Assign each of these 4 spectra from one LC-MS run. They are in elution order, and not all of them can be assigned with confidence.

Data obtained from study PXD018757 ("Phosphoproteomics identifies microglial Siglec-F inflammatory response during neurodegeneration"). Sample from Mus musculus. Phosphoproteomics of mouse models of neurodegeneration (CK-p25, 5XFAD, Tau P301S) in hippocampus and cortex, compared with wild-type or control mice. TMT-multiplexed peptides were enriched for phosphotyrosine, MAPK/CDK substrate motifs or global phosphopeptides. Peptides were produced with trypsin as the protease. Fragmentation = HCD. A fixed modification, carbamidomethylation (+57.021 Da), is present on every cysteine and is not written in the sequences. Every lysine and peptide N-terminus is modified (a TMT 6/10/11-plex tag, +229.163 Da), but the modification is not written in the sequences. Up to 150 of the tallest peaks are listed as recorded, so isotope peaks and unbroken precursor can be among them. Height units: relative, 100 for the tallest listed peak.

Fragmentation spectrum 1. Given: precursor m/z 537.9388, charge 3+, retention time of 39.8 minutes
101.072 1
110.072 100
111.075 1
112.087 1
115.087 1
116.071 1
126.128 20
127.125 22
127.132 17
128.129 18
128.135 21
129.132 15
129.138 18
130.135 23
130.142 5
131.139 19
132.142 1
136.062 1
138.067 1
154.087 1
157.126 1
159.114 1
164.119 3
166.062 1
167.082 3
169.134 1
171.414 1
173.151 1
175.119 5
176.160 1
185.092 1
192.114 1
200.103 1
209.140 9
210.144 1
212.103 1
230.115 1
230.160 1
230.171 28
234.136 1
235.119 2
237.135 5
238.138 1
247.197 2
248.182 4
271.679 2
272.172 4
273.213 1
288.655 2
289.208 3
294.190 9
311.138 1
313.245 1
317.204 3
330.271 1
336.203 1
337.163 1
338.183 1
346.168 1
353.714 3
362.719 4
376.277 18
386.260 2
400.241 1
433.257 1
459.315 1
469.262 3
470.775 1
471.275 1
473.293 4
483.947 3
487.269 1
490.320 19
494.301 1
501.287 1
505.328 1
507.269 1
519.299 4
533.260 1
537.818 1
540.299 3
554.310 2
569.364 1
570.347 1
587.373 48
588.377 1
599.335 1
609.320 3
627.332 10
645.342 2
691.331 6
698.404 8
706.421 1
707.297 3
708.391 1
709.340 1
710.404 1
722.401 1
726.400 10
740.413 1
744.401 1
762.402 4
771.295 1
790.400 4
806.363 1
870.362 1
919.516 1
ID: SM[Oxidation]S[Phospho]ASVHPNK (prob. 80%) or SM[Oxidation]SAS[Phospho]VHPNK (prob. 15%)
Localization is not certain.
Interpreted peaks (best match):
110.072 imm(H)
111.075 imm(H) iso1
126.128 reporter ion
127.125 reporter ion
127.132 reporter ion
128.129 reporter ion
128.135 reporter ion
129.132 reporter ion
129.138 reporter ion
130.135 reporter ion
130.142 reporter ion
131.139 reporter ion
132.142 reporter ion iso1
209.140 int. VH-CO
210.144 int. VH-CO iso1
212.103 int. PN
230.171 cleaved tag
235.119 int. HP
237.135 int. VH
238.138 int. VH iso1
289.208 a1+
294.190 y3++
317.204 b1+
362.719 y4++
376.277 y1+
400.241 b2-CH4SO+
473.293 y2-NH3+
490.320 y2+
533.260 b3-H3PO4+
569.364 y3-H2O+
570.347 y3-NH3+
587.373 y3+
588.377 y3+ iso1
691.331 b5-H3PO4+
706.421 y4-H2O+
771.295 b5-H2O+
790.400 b6-H3PO4+
870.362 b6-H2O+

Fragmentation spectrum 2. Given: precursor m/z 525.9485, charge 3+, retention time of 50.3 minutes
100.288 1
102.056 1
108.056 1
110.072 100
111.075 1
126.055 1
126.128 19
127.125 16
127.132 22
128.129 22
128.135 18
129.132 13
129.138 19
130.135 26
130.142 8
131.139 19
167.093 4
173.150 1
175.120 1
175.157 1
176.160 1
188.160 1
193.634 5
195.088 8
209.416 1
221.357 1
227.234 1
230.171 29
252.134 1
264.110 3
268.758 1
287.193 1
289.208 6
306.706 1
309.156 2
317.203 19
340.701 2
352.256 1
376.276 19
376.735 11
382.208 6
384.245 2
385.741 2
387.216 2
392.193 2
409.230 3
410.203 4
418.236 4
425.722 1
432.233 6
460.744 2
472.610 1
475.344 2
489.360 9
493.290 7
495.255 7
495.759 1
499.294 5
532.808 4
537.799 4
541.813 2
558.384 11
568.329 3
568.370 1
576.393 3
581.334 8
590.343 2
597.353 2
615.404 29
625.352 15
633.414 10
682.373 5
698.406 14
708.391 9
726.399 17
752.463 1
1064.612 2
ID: SPPGGTHGS[Phospho]LK (prob. 99%)
Modified residues: phosphorylation on S9 | Elemental formula: C60[13C]8H113N16[15N]2O22P | Share of listed intensity explained: 87% | Bond coverage: 8 of 10 | Order not shown by the fragments: P2-G4
Interpreted peaks:
110.072 imm(H)
111.075 imm(H) iso1
126.128 reporter ion
127.125 reporter ion
127.132 reporter ion
128.129 reporter ion
128.135 reporter ion
129.132 reporter ion
129.138 reporter ion
130.135 reporter ion
130.142 reporter ion
131.139 reporter ion
167.093 int. HG-CO
195.088 int. HG
230.171 cleaved tag
252.134 int. PPG
289.208 a1+
309.156 int. PPGG
317.203 b1+
376.276 y1+
376.735 y5-H3PO4++
410.203 int. PPGGT
425.722 y5++
432.233 b7++
460.744 b8++
489.360 y2+
493.290 parent-H3PO4+++
495.255 b9-H3PO4++
495.759 b9-H3PO4++ iso1
532.808 y9-H3PO4++
558.384 y3-H3PO4+
568.329 b4+
581.334 y10-H3PO4++
597.353 a5+
615.404 y4-H3PO4+
625.352 b5+
698.406 a6+
708.391 b6-H2O+
726.399 b6+
752.463 y5-H3PO4+
1064.612 y9-H3PO4+

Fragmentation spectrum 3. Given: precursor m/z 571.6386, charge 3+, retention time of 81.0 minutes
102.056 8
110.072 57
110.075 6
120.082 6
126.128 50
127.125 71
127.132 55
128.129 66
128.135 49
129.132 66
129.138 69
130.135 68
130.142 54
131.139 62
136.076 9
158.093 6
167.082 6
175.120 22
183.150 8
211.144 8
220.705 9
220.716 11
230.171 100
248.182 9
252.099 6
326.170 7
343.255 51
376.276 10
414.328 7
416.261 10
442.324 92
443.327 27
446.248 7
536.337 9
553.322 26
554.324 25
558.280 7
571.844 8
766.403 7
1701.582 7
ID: LVPIDT[Phospho]PDHLQR (prob. 90%)
Modified residues: phosphorylation on T6 | Elemental formula: C70[13C]4H123N19[15N]O24P | Share of listed intensity explained: 87% | Bond coverage: 5 of 11 | Order not shown by the fragments: P3-D8, L10-Q11
Interpreted peaks:
110.072 imm(H)
126.128 reporter ion
127.125 reporter ion
127.132 reporter ion
128.129 reporter ion
128.135 reporter ion
129.132 reporter ion
129.138 reporter ion
130.135 reporter ion
130.142 reporter ion
131.139 reporter ion
158.093 y1-NH3+
175.120 y1+
183.150 int. PI-CO
211.144 int. PI
230.171 cleaved tag
326.170 int. PID
343.255 b1+
414.328 a2+
416.261 y3+
442.324 b2+
443.327 b2+ iso1
553.322 y4+

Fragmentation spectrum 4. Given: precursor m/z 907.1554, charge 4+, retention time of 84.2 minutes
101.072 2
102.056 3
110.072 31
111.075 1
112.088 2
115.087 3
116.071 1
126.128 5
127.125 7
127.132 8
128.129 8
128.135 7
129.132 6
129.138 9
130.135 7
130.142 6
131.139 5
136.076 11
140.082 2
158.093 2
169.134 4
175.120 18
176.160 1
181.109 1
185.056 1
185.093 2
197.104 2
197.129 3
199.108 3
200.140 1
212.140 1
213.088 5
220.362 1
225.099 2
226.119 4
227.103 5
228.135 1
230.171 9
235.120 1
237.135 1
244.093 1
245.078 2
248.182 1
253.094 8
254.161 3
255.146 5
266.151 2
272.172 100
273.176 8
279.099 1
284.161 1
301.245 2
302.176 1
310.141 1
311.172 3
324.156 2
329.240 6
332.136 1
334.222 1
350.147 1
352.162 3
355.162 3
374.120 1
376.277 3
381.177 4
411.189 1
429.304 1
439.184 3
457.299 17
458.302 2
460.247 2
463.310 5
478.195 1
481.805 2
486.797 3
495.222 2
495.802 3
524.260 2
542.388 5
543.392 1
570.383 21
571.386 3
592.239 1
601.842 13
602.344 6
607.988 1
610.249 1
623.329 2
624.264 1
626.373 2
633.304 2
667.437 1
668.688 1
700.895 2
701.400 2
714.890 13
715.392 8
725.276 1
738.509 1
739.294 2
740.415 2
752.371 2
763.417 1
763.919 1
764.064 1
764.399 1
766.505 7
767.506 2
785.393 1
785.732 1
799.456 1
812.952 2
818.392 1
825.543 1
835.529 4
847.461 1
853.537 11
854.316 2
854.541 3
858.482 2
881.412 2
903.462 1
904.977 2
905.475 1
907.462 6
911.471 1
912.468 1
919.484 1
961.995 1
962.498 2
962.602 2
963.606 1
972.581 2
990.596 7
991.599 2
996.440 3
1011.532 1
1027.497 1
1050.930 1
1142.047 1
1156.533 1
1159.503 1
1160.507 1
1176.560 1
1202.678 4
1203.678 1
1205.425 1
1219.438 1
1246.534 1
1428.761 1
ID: VQIPVSHPDPEPVS[Phospho]DNEDDSYDEEVHDPR (prob. 98%)
Modified residues: phosphorylation on S14 | Elemental formula: C148[13C]4H227N39[15N]O61P | Share of listed intensity explained: 85% | Bond coverage: 20 of 28 | Order not shown by the fragments: P8-D9, P10-E11, S14-D19, H26-D27
Interpreted peaks:
101.072 imm(Q)
102.056 imm(E)
110.072 imm(H)
111.075 imm(H) iso1
112.088 imm(R-NH3)
126.128 reporter ion
127.125 reporter ion
127.132 reporter ion
128.129 reporter ion
128.135 reporter ion
129.132 reporter ion
129.138 reporter ion
130.135 reporter ion
130.142 reporter ion
131.139 reporter ion
136.076 imm(Y)
158.093 y1-NH3+
169.134 int. PV-CO
175.120 y1+
185.093 int. PD-CO
197.104 int. SH-CO
197.129 int. PV
199.108 int. PE-CO
213.088 int. PD
225.099 int. SH
227.103 int. PE
230.171 cleaved tag
235.120 int. HP
237.135 int. VH
244.093 int. NE
245.078 int. ED
253.094 int. HD
254.161 y2-H2O+
255.146 y2-NH3+
266.151 int. PVS-H2O
272.172 y2+
273.176 y2+ iso1
279.099 int. YD
284.161 int. PVS
301.245 a1+
310.141 int. PDP
324.156 int. PEP
329.240 b1+
350.147 int. HPD
352.162 int. VHD
374.120 int. DEE
429.304 a2+
439.184 int. PDPE
457.299 b2+
458.302 b2+ iso1
486.797 b7-H2O++
495.222 int. EEVH
495.802 b7++
524.260 y4+
542.388 a3+
543.392 a3+ iso1
570.383 b3+
571.386 b3+ iso1
601.842 b9++
602.344 b9++ iso1
623.329 y5+
633.304 int. PVSHPD
667.437 b4+
714.890 b11++
715.392 b11++ iso1
738.509 a5+
752.371 y6+
763.417 b12++
763.919 b12++ iso1
766.505 b5+
767.506 b5+ iso1
812.952 b13++
825.543 a6+
835.529 b6-H2O+
847.461 b14-H3PO4++
853.537 b6+
854.541 b6+ iso1
881.412 y7+
904.977 b15-H3PO4++
905.475 b15-H3PO4++ iso1
961.995 b16-H3PO4++
962.498 b16-H3PO4++ iso1
962.602 a7+
963.606 a7+ iso1
972.581 b7-H2O+
990.596 b7+
991.599 b7+ iso1
996.440 y8+
1159.503 y9+
1160.507 y9+ iso1
1202.678 b9+
1203.678 b9+ iso1
1246.534 y10+
1428.761 b11+